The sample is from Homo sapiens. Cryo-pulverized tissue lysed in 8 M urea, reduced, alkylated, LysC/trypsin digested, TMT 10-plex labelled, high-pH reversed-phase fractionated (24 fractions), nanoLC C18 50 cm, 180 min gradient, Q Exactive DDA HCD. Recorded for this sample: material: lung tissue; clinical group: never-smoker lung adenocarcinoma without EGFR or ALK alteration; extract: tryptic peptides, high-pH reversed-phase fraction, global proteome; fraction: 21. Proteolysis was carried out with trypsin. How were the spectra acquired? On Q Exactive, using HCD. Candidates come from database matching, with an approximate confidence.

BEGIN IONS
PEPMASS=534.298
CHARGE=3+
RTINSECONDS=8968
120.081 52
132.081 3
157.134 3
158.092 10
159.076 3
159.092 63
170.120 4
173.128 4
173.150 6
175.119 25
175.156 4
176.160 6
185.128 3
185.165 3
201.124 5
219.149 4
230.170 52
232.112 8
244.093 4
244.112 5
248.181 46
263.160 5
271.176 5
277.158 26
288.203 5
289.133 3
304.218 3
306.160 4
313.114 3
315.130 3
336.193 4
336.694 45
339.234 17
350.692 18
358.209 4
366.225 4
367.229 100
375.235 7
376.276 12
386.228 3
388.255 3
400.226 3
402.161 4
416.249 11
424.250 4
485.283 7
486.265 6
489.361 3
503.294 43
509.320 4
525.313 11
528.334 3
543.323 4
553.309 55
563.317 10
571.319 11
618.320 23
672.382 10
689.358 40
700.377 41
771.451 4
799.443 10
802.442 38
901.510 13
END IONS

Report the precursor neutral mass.
The m/z less the proton mass (1.00728), all multiplied by 3, is 1599.872 Da.

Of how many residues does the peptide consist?
Length: 11 residues.

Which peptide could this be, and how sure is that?
[+229.1629]-HWFVLADQSLR
ID confidence: 99%
Competing matches: none

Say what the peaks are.
120.081: immonium F | 157.134: int LA-CO | 158.092: y1-NH3 | 159.092: immonium W | 173.128: int SL-CO | 175.119: y1 | 185.128: int LA | 201.124: int SL | 230.170: cleaved tag | 244.093: int DQ | 271.176: y2-NH3 | 277.158: b2^2 | 288.203: y2 | 315.130: int ADQ | 339.234: a1 | 350.692: b3^2 | 358.209: y3-NH3 | 367.229: b1 | 375.235: y3 | 400.226: b4^2 | 402.161: int ADQS | 485.283: y4-H2O | 486.265: y4-NH3 | 503.294: y4 | 525.313: a2 | 553.309: b2 | 618.320: y5 | 672.382: a3 | 689.358: y6 | 700.377: b3 | 771.451: a4 | 799.443: b4 | 802.442: y7 | 901.510: y8